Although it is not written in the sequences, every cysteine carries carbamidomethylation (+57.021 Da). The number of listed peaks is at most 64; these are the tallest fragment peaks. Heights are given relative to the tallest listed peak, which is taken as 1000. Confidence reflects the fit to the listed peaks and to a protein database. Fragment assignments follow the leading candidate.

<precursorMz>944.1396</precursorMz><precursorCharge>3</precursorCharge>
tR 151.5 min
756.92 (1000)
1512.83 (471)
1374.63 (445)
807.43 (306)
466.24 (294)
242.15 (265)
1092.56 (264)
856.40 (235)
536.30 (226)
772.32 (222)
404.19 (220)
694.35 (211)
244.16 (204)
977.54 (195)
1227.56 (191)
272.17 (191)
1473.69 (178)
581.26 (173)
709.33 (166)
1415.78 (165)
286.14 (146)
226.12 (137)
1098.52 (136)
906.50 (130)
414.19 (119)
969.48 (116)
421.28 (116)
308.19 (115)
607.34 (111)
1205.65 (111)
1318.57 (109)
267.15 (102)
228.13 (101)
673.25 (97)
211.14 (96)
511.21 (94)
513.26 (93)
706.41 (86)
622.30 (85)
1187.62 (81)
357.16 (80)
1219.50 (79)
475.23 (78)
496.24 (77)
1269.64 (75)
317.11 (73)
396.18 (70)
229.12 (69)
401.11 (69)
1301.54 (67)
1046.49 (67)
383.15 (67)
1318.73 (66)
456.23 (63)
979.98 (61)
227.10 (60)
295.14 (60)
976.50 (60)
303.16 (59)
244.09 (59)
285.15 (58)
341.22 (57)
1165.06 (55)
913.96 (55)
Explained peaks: 211.14 (PL internal); 226.12 (PQ internal); 229.12 (LD internal); 244.09 (EN internal); 286.14 (VGE internal); 308.19 (PPL internal); 317.11 (b3); 357.16 (PQM internal); 421.28 (PPLL internal); 456.23 (PQMV internal); 466.24 (y3); 536.30 (PPLLD internal); 581.26 (y4); 607.34 (PPLLDA internal); 673.25 (b6); 694.35 (y5); 756.92 (y13²⁺); 772.32 (b7); 807.43 (y6); 906.50 (y7); 977.54 (y8); 1092.56 (y9); 1205.65 (y10); 1219.50 (b11); 1301.54 (b12-NH3); 1318.57 (b12); 1318.73 (y11); 1415.78 (y12); 1512.83 (y13)
Ranking: {"SNDPQMVGENFVPPLLDAVLIDYQR": "99%"}
Monoisotopic mass: 2829.4007 Da; Backbone bonds with an ion: 15 of 24; Protein: Exportin-1 (XPO1, A0A671VQ77); Residues: 774-798; Taxon: Sparus aurata; Precursor neutral mass: 2829.397 Da; Residues whose order the peaks leave open: S1-D3, P4-M6, G8-F11, Y23-R25

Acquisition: The sample was taken from Sparus aurata. Recorded for this sample: material: skin mucus; treatment: hypoxia. The protein sample was treated with trypsin for digestion. Acquired on Q Exactive.